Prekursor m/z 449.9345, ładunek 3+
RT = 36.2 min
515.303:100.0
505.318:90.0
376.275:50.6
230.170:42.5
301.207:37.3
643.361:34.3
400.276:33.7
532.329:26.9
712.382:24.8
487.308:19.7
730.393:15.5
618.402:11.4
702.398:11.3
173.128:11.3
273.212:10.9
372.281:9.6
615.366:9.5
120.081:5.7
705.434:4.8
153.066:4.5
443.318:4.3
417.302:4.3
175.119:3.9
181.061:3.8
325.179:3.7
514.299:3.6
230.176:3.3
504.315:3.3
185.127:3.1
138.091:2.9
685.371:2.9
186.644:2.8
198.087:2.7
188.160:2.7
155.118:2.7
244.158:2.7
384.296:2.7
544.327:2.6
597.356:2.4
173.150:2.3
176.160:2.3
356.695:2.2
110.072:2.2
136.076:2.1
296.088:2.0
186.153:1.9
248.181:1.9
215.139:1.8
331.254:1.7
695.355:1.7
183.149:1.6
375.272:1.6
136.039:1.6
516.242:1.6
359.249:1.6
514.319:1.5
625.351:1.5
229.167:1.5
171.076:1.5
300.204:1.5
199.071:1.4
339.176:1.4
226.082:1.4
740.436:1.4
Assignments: 230.170 intact tag | 244.158 y2-H2O^2 | 273.212 a1 | 301.207 b1 | 359.249 y1-NH3 | 372.281 a2 | 376.275 y1 | 400.276 b2 | 487.308 a3 | 505.318 y2 | 515.303 b3 | 615.366 a4 | 618.402 y3 | 625.351 b4-H2O | 643.361 b4 | 702.398 a5 | 705.434 y4 | 712.382 b5-H2O | 730.393 b5
Likeliest peptide: (tmt)-AVDQSIEK(tmt) (99%)
Mods: a TMT 6/10/11-plex tag on the N-terminus and a TMT 6/10/11-plex tag on K8; Formula: C53[13C]8H104N12[15N]2O19; Calculated mass: 1346.7811 Da; Mass error: +0.4 ppm; Matched intensity: 78%; Bonds covered: 7 of 7; Source protein: Lysosome membrane protein 2 (SCARB2, Q14108); Location: 32-39

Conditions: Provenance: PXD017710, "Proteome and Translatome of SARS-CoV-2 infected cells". The sample is from Homo sapiens. The sample: run type: fraction series; material: cells; fraction: 3. The protein sample was treated with trypsin for digestion. The instrument in this experiment was Q Exactive HF; ions were fragmented by HCD.